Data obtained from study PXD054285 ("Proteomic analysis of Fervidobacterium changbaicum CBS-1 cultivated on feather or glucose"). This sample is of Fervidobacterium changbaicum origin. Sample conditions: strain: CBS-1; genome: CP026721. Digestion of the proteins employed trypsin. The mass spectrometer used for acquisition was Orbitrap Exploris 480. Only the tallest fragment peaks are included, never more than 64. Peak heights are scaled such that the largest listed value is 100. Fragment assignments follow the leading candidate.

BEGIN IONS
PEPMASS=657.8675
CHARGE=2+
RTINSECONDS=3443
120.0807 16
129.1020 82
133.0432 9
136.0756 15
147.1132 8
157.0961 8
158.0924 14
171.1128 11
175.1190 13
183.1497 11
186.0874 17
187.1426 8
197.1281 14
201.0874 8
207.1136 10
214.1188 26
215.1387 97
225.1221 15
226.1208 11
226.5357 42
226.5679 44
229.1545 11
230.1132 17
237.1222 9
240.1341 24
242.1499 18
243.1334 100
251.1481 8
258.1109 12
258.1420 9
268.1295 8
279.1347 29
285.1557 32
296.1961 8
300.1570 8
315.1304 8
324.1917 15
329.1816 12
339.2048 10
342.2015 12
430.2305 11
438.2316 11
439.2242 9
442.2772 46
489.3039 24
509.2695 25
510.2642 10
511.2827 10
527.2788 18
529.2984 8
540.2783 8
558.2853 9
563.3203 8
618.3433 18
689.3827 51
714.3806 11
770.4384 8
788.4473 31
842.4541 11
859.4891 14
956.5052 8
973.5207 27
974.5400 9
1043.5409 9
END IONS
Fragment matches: {"y4": 489.30, "y5": 618.34, "y6": 689.38, "y7": 788.45, "y8": 859.49, "y9": 973.52, "b2": 243.13, "b3": 342.20, "b5": 527.28, "y2-H2O": 242.15, "y7-H2O": 770.44, "y8-NH3": 842.45, "y9-NH3": 956.51, "b2-H2O": 225.12, "b3-H2O": 324.19, "b4-H2O": 438.23, "b4-NH3": 439.22, "b5-H2O": 509.27, "b5-NH3": 510.26, "a2": 215.14, "int(NA-CO)": 158.09, "int(AV)": 171.11, "int(NA)": 186.09, "int(AE)": 201.09, "int(VN)": 214.12, "int(TQ)": 230.11, "int(EK-H2O)": 240.13, "int(EK)": 258.14, "int(VNA)": 285.16, "int(VAE)": 300.16, "int(AEK)": 329.18, "int(AEKT)": 430.23}
Top candidate: ELVNAVAEKTQL (confident)
Modified residues: none; Molecular formula: C57H99N15O20; Monoisotopic mass: 1313.7191 Da; Error: +1.0 ppm; Share of listed intensity explained: 58%; Bond coverage: 7 of 11; Protein match: HU family DNA-binding protein (CBS1_08035, A0ABX5QTF4); Residues: 5-16; Organism: Fervidobacterium changbaicum; Termini: one end was not made by the enzyme; Order not fixed by the main ion series: E1-L2, K9-L12